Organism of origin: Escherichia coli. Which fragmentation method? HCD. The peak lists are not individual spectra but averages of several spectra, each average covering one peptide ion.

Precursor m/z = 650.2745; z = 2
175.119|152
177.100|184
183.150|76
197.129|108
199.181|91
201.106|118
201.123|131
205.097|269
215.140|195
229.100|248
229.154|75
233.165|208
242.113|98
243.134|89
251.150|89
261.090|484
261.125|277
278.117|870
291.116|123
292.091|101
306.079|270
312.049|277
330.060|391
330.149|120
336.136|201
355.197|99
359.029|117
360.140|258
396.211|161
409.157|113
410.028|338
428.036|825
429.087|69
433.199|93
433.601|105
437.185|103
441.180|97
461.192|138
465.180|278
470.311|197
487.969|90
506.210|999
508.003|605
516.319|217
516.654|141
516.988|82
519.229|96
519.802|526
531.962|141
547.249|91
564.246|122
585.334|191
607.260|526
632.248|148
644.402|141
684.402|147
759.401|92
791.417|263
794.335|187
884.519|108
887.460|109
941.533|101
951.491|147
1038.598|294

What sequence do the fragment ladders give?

Precursor m/z 650.2745 at 2+ works out to 1298.534 Da neutral mass.

y ladder, read from the C-terminal end, beginning with water plus a proton (19.018):
y2 278.117: +259.099 = maybe C + R, or M + Q; order not shown
y3 409.157: +131.040 = M
y4 506.210: +97.053 = P
y5 607.260: +101.050 = T
Mass difference, last y ion to MH+: 692.28 = an unassigned stretch

The b-ion series, read from the N-terminus, with a start of 1.007 (one proton):
b2 205.097: +204.090 = maybe F + G; order not shown
b3 336.136: +131.039 = M
b4 465.180: +129.044 = E
b5 564.246: +99.066 = V
b7 794.335: +230.089 = maybe E + T, or M + V; order not shown

b 564.246 plus y 607.260 differs from the neutral mass plus two protons by 129.04 = E

Putting the steps together: [204.090 Da]MEVETPM[259.099 Da]. This is not a full sequence.

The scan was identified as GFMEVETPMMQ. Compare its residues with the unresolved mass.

204.090 = GF (calculated 204.090)
259.099 = MQ (calculated 259.099)
Peptide mass: 1298.535 Da (calculated).

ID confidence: high, 99%
Assigned peaks: 177.100 a2 | 205.097 b2 | 261.090 y2-NH3 | 278.117 y2 | 330.149 int TPM | 336.136 b3 | 360.140 int PMM | 409.157 y3 | 437.185 a4 | 461.192 int TPMM | 465.180 b4 | 506.210 y4 | 564.246 b5 | 607.260 y5 | 794.335 b7